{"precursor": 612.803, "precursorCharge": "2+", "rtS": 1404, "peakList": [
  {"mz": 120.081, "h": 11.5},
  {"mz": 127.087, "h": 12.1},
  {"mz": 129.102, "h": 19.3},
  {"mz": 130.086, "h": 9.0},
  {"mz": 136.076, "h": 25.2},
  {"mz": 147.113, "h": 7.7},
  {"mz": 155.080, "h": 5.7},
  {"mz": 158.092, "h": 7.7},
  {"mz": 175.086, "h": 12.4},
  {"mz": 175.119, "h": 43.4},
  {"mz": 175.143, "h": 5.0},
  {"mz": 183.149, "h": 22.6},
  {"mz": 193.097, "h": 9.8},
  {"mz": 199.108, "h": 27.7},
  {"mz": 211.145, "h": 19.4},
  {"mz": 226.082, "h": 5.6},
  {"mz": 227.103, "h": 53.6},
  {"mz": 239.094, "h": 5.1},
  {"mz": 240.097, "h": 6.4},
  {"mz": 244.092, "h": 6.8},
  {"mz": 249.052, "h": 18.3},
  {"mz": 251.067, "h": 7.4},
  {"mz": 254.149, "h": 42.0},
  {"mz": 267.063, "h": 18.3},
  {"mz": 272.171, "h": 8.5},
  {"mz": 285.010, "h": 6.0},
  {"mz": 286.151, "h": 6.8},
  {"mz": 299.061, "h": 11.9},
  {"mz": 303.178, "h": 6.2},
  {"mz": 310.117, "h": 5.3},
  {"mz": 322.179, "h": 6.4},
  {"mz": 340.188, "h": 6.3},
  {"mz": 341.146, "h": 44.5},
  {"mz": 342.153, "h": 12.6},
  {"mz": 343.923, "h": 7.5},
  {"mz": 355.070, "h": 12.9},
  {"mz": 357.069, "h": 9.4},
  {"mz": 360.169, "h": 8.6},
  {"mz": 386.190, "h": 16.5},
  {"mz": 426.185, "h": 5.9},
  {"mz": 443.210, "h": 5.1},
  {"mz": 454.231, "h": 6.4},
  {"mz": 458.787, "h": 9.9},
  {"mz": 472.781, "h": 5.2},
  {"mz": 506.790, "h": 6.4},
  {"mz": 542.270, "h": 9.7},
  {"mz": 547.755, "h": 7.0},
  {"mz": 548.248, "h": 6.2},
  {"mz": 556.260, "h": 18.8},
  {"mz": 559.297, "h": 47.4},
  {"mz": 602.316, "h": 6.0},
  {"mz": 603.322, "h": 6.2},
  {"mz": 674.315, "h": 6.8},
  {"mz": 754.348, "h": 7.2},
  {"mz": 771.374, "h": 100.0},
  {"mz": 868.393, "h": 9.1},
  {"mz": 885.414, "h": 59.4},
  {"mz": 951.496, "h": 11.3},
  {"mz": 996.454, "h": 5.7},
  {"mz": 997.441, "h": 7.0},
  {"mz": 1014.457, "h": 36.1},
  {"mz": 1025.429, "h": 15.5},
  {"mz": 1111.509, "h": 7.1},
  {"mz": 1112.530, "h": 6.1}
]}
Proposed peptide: LPENPDQQQR [0.99]
Intensity explained: 62%
Backbone bonds with an ion: 8 of 9
Protein: Uncharacterized protein (PTSG_01927, F2TZC9)
Position in protein: 1272-1281
Annotated peaks:
* 771.374 = y6
* 885.414 = y7
* 227.103 = internal-PE
* 559.297 = y4
* 341.146 = internal-PEN
* 175.119 = y1
* 1014.457 = y8
* 199.108 = internal-PE-28
* 183.149 = a2
* 211.145 = b2
* 556.260 = y9^2
* 386.190 = y6^2
* 542.270 = y4-17
* 868.393 = y7-17
* 158.092 = y1-17
* 754.348 = y6-17
* 1111.509 = y9
* 547.755 = y9-17^2
* 997.441 = y8-17
* 244.092 = internal-EN
* 674.315 = y5
* 286.151 = y2-17
* 322.179 = b3-18
* 454.231 = b4
* 340.188 = b3
* 303.178 = y2
* 996.454 = y8-18
* 226.082 = internal-EN-18
* 443.210 = y7^2

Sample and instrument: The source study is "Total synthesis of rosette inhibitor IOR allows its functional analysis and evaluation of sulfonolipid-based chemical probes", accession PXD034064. Protease for the digest: trypsin.